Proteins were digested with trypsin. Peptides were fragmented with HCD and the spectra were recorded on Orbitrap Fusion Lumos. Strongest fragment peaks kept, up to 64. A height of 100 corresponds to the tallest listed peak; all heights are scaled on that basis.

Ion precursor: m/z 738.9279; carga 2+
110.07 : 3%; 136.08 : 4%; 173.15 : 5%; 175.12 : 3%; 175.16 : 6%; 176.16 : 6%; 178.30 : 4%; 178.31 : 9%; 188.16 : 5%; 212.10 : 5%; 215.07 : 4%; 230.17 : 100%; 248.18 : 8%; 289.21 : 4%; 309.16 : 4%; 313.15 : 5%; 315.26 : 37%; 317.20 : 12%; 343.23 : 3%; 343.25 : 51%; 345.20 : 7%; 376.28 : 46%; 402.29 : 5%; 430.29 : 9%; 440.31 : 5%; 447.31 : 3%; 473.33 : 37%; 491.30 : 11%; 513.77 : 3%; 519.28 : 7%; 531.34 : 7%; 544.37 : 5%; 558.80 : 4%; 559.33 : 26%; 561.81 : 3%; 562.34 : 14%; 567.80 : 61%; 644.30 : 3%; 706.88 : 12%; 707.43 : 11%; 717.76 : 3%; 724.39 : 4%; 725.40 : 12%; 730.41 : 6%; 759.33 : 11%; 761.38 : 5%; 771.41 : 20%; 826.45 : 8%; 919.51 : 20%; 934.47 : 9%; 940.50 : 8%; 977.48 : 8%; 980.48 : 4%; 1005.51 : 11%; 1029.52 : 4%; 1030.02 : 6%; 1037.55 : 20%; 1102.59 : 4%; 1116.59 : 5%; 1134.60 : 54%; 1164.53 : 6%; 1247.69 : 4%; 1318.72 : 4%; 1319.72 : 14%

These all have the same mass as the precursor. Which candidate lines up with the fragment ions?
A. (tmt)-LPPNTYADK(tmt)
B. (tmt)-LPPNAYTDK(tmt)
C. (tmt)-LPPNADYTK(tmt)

Best fit: A

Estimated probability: 0.99
Fragment assignments: 376.28 -> y1 | 491.30 -> y2 | 562.34 -> y3 | 725.40 -> y4 | 826.45 -> y5 | 940.50 -> y6 | 1037.55 -> y7 | 519.28 -> y7^2+ | 1134.60 -> y8 | 567.80 -> y8^2+ | 343.25 -> b1 | 440.31 -> b2 | 1116.59 -> y8-18 | 558.80 -> y8-18^2+ | 315.26 -> a1 | 730.41 -> parent-17^2+ | 212.10 -> int(PN) | 309.16 -> int(PPN) | 313.15 -> int(PNT) | 644.30 -> int(PPNTYA) | 136.08 -> Imm-Y | 230.17 -> cleaved tag